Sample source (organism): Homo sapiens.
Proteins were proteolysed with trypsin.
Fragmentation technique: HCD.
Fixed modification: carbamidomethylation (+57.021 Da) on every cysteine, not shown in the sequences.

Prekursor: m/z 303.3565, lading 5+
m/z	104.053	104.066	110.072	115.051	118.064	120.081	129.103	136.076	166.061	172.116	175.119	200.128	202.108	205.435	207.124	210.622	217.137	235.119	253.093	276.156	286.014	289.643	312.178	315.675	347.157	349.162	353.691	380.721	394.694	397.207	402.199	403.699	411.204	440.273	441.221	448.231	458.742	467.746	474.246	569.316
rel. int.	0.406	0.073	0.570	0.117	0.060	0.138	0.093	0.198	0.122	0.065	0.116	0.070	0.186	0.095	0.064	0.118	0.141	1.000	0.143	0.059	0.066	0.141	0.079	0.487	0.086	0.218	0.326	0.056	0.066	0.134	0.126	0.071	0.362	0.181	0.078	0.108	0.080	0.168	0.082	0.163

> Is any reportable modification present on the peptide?
No modification to report.

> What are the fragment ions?
440.273 [y3]; 569.316 [y4]; 353.691 [y5(2+)]; 411.204 [y6(2+)]; 467.746 [y7(2+)]; 235.119 [b2]; 118.064 [b2(2+)]; 349.162 [b3]; 448.231 [b4]; 129.103 [y1-H2O]; 276.156 [y4-H2O(2+)]; 402.199 [y6-H2O(2+)]; 458.742 [y7-H2O(2+)]; 207.124 [a2]; 253.093 [internal-DH]; 104.053 [Imm-M]; 110.072 [Imm-H]

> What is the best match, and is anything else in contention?
PHNVMIDHEHRK
Confidence in the match: 0.99